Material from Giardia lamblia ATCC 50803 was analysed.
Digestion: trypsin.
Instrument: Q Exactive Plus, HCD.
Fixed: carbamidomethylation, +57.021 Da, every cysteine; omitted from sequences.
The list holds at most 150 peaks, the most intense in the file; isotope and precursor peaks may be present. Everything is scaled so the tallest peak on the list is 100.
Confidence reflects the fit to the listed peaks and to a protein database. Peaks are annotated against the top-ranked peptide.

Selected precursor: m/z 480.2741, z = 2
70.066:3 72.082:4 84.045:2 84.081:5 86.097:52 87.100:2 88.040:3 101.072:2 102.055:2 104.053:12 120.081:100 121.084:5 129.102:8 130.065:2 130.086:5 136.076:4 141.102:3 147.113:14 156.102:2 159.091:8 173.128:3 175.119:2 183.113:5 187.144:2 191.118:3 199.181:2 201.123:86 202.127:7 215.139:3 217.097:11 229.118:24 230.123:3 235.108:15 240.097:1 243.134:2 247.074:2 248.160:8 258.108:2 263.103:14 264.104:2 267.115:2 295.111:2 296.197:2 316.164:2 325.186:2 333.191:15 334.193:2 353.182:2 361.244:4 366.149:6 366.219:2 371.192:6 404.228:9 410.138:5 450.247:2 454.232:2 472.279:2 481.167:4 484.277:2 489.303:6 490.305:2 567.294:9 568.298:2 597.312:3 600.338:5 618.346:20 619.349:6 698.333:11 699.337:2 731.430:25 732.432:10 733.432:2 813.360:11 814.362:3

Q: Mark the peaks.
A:
- 84.045: E-H2O immonium
- 84.081: K-NH3 immonium
- 86.097: L/I immonium
- 87.100: L/I immonium isotope
- 88.040: a1
- 101.072: Q immonium
- 102.055: E immonium
- 129.102: y1-H2O
- 130.086: y1-NH3
- 147.113: y1
- 187.144: int. LT-CO
- 201.123: a2
- 202.127: a2 isotope
- 215.139: int. LT
- 229.118: b2
- 230.123: b2 isotope
- 240.097: int. EQ-H2O
- 243.134: int. IE
- 248.160: y2
- 258.108: int. EQ
- 353.182: int. IEQ-H2O
- 361.244: y3
- 366.219: y6++
- 371.192: int. IEQ
- 472.279: y4-NH3
- 484.277: int. LIEQ
- 489.303: y4
- 490.305: y4 isotope
- 600.338: y5-H2O
- 618.346: y5
- 619.349: y5 isotope
- 731.430: y6
- 732.432: y6 isotope
- 733.432: y6 2nd isotope

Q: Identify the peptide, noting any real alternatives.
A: DLIEQLTK (99%)
Likely interfering peptide: FDMYAWK, charge 2, m/z 480.72; its peaks: b2 263.103, y2 333.191, y3 404.228, y4 567.294, y5 698.333, y6 813.360